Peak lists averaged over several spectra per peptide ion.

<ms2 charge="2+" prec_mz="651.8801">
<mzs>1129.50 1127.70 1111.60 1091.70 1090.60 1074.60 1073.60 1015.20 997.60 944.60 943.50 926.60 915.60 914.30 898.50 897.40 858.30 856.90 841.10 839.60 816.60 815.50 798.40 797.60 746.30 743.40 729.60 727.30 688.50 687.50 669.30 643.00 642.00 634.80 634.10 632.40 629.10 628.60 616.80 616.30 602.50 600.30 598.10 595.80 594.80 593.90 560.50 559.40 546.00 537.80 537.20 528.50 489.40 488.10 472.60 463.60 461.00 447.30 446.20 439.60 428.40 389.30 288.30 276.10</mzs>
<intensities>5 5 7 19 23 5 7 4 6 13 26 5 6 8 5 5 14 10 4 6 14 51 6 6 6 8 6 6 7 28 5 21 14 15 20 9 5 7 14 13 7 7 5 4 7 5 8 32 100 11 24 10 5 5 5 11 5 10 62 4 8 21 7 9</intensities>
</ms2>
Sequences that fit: {"VLFQQQLGTLR": "confident, 99%"}
Modified residues: none
Matched intensity: 66%
Bonds covered: 9 of 10
Protein match: Glycine--tRNA ligase beta subunit (glyS, P00961)
Location: 352-362
Taxon: Escherichia coli
Order not fixed by the main ion series: L10-R11
Fragment matches: y2 (288.30); y3 (389.30); y4-18 (428.40); y4 (446.20); y4 isotope (447.30); y9^2+ (546.00); y5 (559.40); y5 isotope (560.50); y10^2+ (602.50); b5 (616.30); parent-18^2+ (643.00); y6 (687.50); y6 isotope (688.50); b6-17 (727.30); y7-18 (797.60); y7-17 (798.40); y7 (815.50); y7 isotope (816.60); b7-18 (839.60); b8-17 (897.40); b8 (914.30); y8-17 (926.60); y8 (943.50); y8 isotope (944.60); b9-18 (997.60); y9-17 (1073.60); y9-17 isotope (1074.60); y9 (1090.60); y9 isotope (1091.70); b10-17 (1111.60)

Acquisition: The sample material stems from Escherichia coli. Note that fragmentation was by CID. Fragment tolerance: 0.5 m/z.